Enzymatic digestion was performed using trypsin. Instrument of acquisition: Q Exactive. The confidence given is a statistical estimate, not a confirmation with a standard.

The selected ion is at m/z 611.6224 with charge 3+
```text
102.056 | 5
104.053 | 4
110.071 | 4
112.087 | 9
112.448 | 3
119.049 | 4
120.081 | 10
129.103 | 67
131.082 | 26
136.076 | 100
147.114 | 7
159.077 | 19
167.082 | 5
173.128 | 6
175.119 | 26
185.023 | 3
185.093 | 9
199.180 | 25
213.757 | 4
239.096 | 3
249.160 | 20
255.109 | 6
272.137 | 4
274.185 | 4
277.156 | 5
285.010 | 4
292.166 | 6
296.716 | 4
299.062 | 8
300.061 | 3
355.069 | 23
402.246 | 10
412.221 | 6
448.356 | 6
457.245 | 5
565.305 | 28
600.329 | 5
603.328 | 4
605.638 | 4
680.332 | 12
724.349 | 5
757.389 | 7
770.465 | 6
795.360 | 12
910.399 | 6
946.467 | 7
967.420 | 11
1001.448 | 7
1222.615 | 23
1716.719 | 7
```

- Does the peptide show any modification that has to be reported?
  Yes. Mods: deamidation on N10.

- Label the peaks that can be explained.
  175.12 (y1 +R), 402.25 (y3 +LN), 565.31 (y4 +Y), 680.33 (y5 +D), 795.36 (y6 +N[Deamidated]), 910.40 (y7 +D), 967.42 (y8 +G), 292.17 (b2 +YK), 272.14 (y2-NH3), 412.22 (internal PSIN), 112.09 (imm. R-NH3), 136.08 (imm. Y)

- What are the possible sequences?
  YKPSINYGDN[Deamidated]DYLNR
Est. probability: 99%

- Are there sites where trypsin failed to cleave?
  Zero missed sites.